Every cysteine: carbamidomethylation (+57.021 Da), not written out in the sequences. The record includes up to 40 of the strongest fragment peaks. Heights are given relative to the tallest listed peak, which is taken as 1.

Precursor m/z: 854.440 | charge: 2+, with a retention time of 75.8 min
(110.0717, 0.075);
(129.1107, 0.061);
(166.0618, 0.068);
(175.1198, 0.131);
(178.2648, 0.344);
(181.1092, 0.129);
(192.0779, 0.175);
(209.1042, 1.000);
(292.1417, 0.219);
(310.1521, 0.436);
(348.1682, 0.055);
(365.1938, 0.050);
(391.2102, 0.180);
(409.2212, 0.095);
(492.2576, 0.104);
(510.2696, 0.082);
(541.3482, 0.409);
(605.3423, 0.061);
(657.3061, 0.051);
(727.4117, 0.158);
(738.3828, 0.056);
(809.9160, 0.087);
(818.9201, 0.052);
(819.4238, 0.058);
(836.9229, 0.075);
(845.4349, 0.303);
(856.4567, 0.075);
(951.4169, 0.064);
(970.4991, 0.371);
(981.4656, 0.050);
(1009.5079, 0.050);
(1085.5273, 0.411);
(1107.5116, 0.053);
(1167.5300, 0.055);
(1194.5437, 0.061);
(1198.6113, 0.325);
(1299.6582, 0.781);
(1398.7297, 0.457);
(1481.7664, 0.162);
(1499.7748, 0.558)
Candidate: AHTVTLDNEGEPGLVR
Match confidence: near certain, 99%
Molecular formula: C72H118N22O26; Bond coverage: 11 of 15; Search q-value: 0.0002; Protein: Aldose 1-epimerase protein (RHE_PB00010, Q2K1T9); Organism: Rhizobium etli; Measured neutral mass: 1706.865 Da
Identified fragments: 209.1042 is b2 | 1299.6582 is y12 | 1499.7748 is y14 | 1398.7297 is y13 | 310.1521 is b3 | 1085.5273 is y10 | 541.3482 is y5 | 970.4991 is y9 | 1198.6113 is y11 | 845.4349 is precursor-H2O 2+ | 292.1417 is b3-H2O | 391.2102 is b4-H2O | 1481.7664 is y14-H2O | 727.4117 is y7 | 175.1198 is y1 | 181.1092 is a2 | 492.2576 is b5-H2O | 409.2212 is b4 | 809.9160 is y15-H2O 2+ | 510.2696 is b5 | 110.0717 is imm(H) | 856.4567 is y8 | 605.3423 is b6-H2O | 819.4238 is y15 2+ iso1 | 738.3828 is b7 | 1167.5300 is b11 | 818.9201 is y15 2+ | 981.4656 is b9

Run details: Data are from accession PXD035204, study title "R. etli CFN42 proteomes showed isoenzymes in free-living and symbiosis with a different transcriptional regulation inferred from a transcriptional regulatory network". The biological material was derived from Rhizobium etli CFN 42. Comparative proteomics of Rhizobium etli CFN42 grown free-living for 6 h in ammonium-succinate minimal medium versus bacteroids isolated from Phaseolus vulgaris nodules at 18 days post-inoculation. Protein profiles were used to identify condition-specific isoenzymes and to infer transcriptional regulatory networks for each state. Cells lysed in urea/CHAPS, reduced, alkylated with IAA, ethanol-precipitated, lysines chemically acetylated, trypsin-digested, SDC removed; nano-LC-MS/MS on Orbitrap, MaxQuant label-free identification. The sample: strain: CFN42; material: bacteroids from root nodules; setting: symbiosis with Phaseolus vulgaris; time: 18 days post-inoculation. Proteins were subjected to digestion with trypsin. Instrument: LTQ (fragmentation by HCD).